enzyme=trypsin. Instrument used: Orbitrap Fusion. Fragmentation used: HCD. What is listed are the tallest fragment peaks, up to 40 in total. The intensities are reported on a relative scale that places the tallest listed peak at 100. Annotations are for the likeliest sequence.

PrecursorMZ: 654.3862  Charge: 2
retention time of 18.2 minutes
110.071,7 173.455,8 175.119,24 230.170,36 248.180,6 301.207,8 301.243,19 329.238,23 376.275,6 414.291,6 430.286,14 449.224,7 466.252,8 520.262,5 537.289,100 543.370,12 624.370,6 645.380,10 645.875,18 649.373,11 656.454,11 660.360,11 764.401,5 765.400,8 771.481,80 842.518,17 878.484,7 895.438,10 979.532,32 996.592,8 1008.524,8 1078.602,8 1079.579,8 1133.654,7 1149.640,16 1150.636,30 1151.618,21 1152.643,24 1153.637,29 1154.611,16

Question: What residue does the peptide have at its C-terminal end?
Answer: Arginine, written R.

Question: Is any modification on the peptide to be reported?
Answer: Yes. Reportable: a TMT 6/10/11-plex tag on the N-terminus.

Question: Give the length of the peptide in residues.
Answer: Residues: 10.

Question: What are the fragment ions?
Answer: y1 = 175.119, y4 = 466.252, y5 = 537.289, y7 = 765.400, y8 = 878.484, y9 = 979.532, b1 = 329.238, b2 = 430.286, b3 = 543.370, b4 = 656.454, b5 = 771.481, b6 = 842.518, b8 = 996.592, b9 = 1133.654, y4-NH3 = 449.224, y5-NH3 = 520.262, a1 = 301.243, parent-H2O^2+ = 645.380, parent-NH3^2+ = 645.875, immonium H = 110.071, tag ion = 230.170

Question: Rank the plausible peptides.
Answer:
  [TMT6plex]-VTIIDAPGHR, probability 99%

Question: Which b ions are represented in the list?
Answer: b1, b2, b3, b4, b5, b6, b8 and b9.

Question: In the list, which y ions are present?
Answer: y1, y4, y5, y7, y8 and y9.

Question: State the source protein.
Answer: Elongation factor 1-alpha 1 (EEF1A1, P68104), residues 87 to 96 (not unique: other genes encoding it, 1).